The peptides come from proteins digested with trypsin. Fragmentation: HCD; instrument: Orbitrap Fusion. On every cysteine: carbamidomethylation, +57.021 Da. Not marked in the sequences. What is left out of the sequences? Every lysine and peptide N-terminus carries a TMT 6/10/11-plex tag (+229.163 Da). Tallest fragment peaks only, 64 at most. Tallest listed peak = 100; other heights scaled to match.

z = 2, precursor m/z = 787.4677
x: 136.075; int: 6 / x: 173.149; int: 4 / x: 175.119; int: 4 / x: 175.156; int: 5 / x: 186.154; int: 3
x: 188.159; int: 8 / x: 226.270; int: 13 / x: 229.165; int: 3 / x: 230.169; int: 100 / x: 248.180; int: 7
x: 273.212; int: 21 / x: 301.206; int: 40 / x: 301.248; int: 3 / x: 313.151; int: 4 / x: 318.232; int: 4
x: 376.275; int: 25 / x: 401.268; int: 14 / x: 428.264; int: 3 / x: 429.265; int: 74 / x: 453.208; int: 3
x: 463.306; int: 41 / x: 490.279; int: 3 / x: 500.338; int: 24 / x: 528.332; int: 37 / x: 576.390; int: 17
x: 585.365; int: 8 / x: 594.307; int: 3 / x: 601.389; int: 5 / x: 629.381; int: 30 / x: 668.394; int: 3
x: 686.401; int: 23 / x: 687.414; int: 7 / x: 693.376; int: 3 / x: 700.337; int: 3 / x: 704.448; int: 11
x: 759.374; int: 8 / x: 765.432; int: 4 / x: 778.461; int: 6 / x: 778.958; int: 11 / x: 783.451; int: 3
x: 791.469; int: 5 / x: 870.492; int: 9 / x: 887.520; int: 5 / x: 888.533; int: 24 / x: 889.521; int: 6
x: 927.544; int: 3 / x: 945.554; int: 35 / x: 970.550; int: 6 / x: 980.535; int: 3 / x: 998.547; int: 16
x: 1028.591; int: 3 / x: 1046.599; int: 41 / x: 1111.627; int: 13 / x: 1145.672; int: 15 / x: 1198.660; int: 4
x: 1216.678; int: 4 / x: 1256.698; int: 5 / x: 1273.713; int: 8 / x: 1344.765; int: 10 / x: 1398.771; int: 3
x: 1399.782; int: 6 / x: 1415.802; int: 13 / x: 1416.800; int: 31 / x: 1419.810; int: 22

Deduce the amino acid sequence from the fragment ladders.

The precursor ion (m/z 787.4677, charge 2+) has a neutral mass of 1572.921 Da.

Starting from water plus a proton (19.018), the y series reads from the C-terminus:
y1 376.275: +357.257 = K(+229.16)
y2 463.306: +87.031 = S
y3 576.390: +113.084 = L/I
y4 704.448: +128.058 = Q
y6 888.533: +184.085 = a gap that could be P + S
y7 945.554: +57.021 = G
y8 1046.599: +101.045 = T
y9 1145.672: +99.073 = V
From the last y ion to the whole peptide (MH+): 428.26 = a gap that could be A + Q, after taking off the terminal +229.16

The b-ion series, read from the N-terminus, with a start of 1.007 (one proton):
b1 301.206: +300.199 = A with the terminal +229.16
b2 429.265: +128.059 = Q
b3 528.332: +99.067 = V
b4 629.381: +101.049 = T
b5 686.401: +57.020 = G
b6 783.451: +97.050 = P
b7 870.492: +87.041 = S
b8 998.547: +128.055 = Q
b9 1111.627: +113.080 = L/I
b10 1198.660: +87.033 = S
Gap from the last b ion to MH+ - H2O: 357.26 = K(+229.16)

The matched peptide reads AQVTGPSQISK and has a calculated mass of 1572.924 Da. The masses do not tell L from I, so that choice is not read from the ladders.

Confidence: 0.99
Peak identities:
- y1, 376.275
- y2, 463.306
- y3, 576.390
- y4, 704.448
- y6, 888.533
- y7, 945.554
- y8, 1046.599
- y9, 1145.672
- b1, 301.206
- b2, 429.265
- b3, 528.332
- b4, 629.381
- b5, 686.401
- b6, 783.451
- b7, 870.492
- b8, 998.547
- b9, 1111.627
- b10, 1198.660
- y7-H2O, 927.544
- y8-H2O, 1028.591
- y10-NH3, 1256.698
- b5-H2O, 668.394
- b8-H2O, 980.535
- a1, 273.212
- a2, 401.268
- a3, 500.338
- a4, 601.389
- a8, 970.550
- prec-H2O(2+), 778.461
- prec-NH3(2+), 778.958
- internal-PSQ, 313.151
- tag ion, 230.169